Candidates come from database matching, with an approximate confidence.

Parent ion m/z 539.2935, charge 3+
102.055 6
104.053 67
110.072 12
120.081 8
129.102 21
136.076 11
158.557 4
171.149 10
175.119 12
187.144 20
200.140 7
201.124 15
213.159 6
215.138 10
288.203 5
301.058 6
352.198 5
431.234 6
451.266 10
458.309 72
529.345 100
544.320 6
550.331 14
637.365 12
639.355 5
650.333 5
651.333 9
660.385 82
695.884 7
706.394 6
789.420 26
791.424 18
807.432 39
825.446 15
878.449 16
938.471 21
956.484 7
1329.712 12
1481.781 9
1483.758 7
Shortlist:
#1 ITHVVSSTMMAGLLR [99%]
Mods: none; Molecular formula: C69H122N20O20S2; Calculated monoisotopic mass: 1614.8586 Da; Precursor error: +0.1 ppm; Bond coverage: 11 of 14; Organism: Homo sapiens; Order taken from the database: I1-T2, S7-T8, G12-L13
Fragment annotation: M immonium (104.053); H immonium (110.072); y1 (175.119); a2 (187.144); b2 (215.138); y2 (288.203); b3 (352.198); b4 (451.266); y4 (458.309); y5 (529.345); b5 (550.331); b6 (637.365); y6 (660.385); b7-H2O (706.394); y7 (791.424); b8-H2O (807.432); b8 (825.446); b9-H2O (938.471); b9 (956.484)

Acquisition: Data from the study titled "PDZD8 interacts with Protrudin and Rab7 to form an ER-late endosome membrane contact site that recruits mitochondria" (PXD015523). Sampled organism(s): Homo sapiens. Sample details: strain: HCT116; material: cells; treatment: DSP crosslinking; extract: immunoprecipitation, on-bead tryptic digest. Proteins were proteolysed with trypsin. For these measurements the instrument was Q Exactive Plus. Where isotope peaks gave a fragment's charge, it was converted to its singly charged m/z.